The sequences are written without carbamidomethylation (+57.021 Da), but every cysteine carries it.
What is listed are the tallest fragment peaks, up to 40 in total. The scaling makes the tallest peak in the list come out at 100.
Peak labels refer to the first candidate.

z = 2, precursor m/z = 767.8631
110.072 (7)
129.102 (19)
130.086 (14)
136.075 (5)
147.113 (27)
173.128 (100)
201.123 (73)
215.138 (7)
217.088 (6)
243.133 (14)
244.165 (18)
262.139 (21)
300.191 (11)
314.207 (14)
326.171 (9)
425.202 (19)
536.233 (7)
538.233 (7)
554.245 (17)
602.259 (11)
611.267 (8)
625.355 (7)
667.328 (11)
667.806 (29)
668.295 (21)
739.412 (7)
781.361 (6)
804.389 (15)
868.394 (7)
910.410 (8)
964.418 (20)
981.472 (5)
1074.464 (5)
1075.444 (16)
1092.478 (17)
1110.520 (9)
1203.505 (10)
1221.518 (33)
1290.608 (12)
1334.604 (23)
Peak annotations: imm. H at 110.072 | y1-H2O at 129.102 | y1-NH3 at 130.086 | imm. Y at 136.075 | y1 at 147.113 | a2 at 173.128 | b2 at 201.123 | int. IE-CO at 215.138 | int. IE at 243.133 | y2 at 262.139 | b3 at 314.207 | y3 at 425.202 | y4-H2O at 536.233 | y8-NH3++ at 538.233 | y4 at 554.245 | y9-H2O++ at 602.259 | y9++ at 611.267 | y5 at 667.328 | y10++ at 667.806 | y6 at 804.389 | b7 at 868.394 | y7 at 964.418 | b8 at 981.472 | y8-H2O at 1074.464 | y8-NH3 at 1075.444 | y8 at 1092.478 | b9 at 1110.520 | y9-H2O at 1203.505 | y9 at 1221.518 | y10 at 1334.604
Potential peptides: {"SIIEQCHIEYDK": "secure"}
Modified residues: only the fixed ones; Precursor mass error: -1.1 ppm; Bonds covered: 10 of 11; Measured neutral mass: 1533.712 Da

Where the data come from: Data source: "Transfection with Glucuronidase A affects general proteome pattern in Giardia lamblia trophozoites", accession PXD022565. The material is from Giardia duodenalis assemblage B. Protease used: trypsin. Setup: Q Exactive HF, HCD.